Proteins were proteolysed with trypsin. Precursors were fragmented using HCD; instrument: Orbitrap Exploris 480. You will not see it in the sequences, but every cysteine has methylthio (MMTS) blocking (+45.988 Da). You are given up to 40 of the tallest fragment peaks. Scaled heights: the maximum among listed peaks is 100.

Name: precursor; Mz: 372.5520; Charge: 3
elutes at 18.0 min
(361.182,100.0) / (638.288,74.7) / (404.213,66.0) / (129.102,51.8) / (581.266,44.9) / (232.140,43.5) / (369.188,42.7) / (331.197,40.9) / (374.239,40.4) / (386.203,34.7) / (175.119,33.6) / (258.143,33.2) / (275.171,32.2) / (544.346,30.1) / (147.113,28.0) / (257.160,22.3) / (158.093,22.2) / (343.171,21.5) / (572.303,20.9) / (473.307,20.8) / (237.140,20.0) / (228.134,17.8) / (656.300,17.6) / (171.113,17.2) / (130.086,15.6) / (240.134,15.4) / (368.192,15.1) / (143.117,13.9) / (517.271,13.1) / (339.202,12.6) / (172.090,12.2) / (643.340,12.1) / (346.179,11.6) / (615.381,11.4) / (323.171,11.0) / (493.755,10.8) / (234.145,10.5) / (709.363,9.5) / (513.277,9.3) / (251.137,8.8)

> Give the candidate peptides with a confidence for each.
KSSTPAAVVQK
P(correct): 0.99

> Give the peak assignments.
mz,ion
129.10,y1-H2O
130.09,y1-NH3
147.11,y1
240.13,int(PAA)
251.14,b5(2+)
257.16,y2-H2O
258.14,y2-NH3
275.17,y2
339.20,int(PAAV)
374.24,y3
386.20,b4-H2O
404.21,b4
473.31,y4
544.35,y5
572.30,b6
615.38,y6
643.34,b7